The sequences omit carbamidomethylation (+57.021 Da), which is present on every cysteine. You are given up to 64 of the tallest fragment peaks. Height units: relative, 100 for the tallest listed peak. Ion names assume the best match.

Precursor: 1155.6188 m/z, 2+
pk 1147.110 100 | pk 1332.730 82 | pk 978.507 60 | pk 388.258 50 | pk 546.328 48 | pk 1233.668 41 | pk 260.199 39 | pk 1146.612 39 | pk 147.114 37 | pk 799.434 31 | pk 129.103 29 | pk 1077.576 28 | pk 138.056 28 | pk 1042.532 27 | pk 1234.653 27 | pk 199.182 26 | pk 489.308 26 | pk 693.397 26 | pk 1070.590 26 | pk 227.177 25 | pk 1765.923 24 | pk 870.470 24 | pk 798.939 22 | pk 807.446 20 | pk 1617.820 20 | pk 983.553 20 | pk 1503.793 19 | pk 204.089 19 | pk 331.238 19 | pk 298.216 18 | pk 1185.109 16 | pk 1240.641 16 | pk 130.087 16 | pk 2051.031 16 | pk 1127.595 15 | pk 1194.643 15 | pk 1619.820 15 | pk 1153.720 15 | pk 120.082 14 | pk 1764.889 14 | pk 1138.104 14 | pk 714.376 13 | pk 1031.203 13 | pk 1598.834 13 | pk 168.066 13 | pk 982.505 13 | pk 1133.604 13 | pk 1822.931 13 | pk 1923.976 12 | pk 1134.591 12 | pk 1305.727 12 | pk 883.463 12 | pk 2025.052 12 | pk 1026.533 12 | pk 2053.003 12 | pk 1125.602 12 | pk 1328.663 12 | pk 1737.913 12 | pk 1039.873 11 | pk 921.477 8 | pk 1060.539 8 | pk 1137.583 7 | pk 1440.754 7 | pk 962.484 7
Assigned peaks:
147.114 → y1
260.199 → y2
331.238 → y3
388.258 → y4
489.308 → y5
546.328 → y6
693.397 → y7
807.446 → y8
921.477 → y9
978.507 → y10
1077.576 → y11
1240.641 → y12
1440.754 → y14
798.939 → y15++
1042.532 → y20++
227.177 → b2
298.216 → b3
714.376 → b7
870.470 → b8
983.553 → b9
1070.590 → b10
1233.668 → b11
1332.730 → b12
1503.793 → b14
1617.820 → b15
1764.889 → b16
2051.031 → b20
129.103 → y1-H2O
130.087 → y1-NH3
1060.539 → y11-NH3
1923.976 → y18-H2O
962.484 → y18-H2O++
199.182 → a2
1146.612 → precursor-H2O++
1147.110 → precursor-NH3++
120.082 → F immonium
799.434 → y15++ isotope
Putative peptide: ILAAETDRLSYVGNNFGTGALK
Certainty: confident, 99%
Alternatives: none close
Modifications: none
Calculated monoisotopic mass: 2309.2016 Da
Cleavages seen: 17 of 21
Protein match: DNA-directed RNA polymerase I subunit RPA49 (POLR1E, Q9GZS1)
Taxon: Homo sapiens
Measured neutral mass: 2309.223 Da

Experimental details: Material from Homo sapiens was analysed. Conditions of this sample: extract: whole proteome; method: triplex SILAC (light/medium/heavy), basic reversed-phase fractionation, Q Exactive; silac mix: light DMSO, medium lenalidomide 1 uM, heavy lenalidomide 10 uM; fraction: 18. The protein sample was treated with trypsin for digestion. Fragmentation technique: HCD.